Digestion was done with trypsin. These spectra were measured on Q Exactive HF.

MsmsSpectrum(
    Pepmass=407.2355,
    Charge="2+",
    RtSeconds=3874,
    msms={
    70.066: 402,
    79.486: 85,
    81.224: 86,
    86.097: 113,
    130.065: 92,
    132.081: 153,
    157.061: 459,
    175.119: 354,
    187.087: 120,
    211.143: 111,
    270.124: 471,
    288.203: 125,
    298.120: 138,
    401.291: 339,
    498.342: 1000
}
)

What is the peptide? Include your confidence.
[+42.0106]-MAAPILR
Probability correct: 98%

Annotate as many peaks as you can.
mz,ion
70.066,immonium P
86.097,immonium L/I
175.119,y1
211.143,PI internal
288.203,y2
298.120,b3-H2O
401.291,y3
498.342,y4

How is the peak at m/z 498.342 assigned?
m/z: 498.342 | Ion: y4 | Description: the last 4 residues (PILR), charge 1+

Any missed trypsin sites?
No site was missed.

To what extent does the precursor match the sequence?
Since the calculated m/z is 407.2362, the error works out to -1.7 ppm.

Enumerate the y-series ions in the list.
y1, y2, y3 and y4.